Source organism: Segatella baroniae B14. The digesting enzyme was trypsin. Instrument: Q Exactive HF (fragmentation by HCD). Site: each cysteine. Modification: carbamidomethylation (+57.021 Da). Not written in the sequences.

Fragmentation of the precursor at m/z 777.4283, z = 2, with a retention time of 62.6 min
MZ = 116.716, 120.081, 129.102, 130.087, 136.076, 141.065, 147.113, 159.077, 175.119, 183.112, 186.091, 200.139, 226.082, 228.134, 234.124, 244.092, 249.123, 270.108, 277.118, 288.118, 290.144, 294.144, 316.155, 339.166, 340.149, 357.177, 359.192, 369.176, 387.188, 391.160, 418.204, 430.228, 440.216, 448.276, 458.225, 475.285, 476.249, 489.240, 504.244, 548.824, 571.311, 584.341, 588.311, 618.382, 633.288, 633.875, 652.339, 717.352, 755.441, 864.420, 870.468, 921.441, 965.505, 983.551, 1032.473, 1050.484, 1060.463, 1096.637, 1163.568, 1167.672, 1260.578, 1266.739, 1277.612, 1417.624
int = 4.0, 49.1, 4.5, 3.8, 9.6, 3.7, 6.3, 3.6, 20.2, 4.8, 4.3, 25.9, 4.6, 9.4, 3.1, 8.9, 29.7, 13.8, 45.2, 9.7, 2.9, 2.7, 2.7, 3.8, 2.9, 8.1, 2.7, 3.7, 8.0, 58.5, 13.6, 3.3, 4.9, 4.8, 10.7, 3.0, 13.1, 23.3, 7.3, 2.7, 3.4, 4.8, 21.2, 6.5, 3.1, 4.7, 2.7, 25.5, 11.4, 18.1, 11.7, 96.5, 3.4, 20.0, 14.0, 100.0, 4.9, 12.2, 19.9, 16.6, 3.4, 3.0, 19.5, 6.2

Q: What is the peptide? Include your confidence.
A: ASEVAILDHGISTLK
Assignment confidence: confident

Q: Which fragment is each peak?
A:
147.11,y1 +K
448.28,y4 +STL
618.38,y6 +GI
755.44,y7 +H
870.47,y8 +D
983.55,y9 +L
1096.64,y10 +I
548.82,y10 2+
1167.67,y11 +A
584.34,y11 2+
1266.74,y12 +V
633.88,y12 2+
159.08,b2 +AS
288.12,b3 +E
387.19,b4 +V
458.23,b5 +A
571.31,b6 +I
129.10,y1-H2O
130.09,y1-NH3
141.07,b2-H2O
270.11,b3-H2O
369.18,b4-H2O
440.22,b5-H2O
588.31,b12-H2O 2+
359.19,a4
430.23,a5
Likely co-fragmented peptide: FENIEGFEVAGADR, 2+, precursor 777.36. Ions: y1 175.12, b2 277.12, y2 290.14, b3 391.16, y4 418.20, y5 489.24, b4 504.24, b5 633.29, y7 717.35, y8 864.42, y9 921.44, y10 1050.48, y11 1163.57, y12 1277.61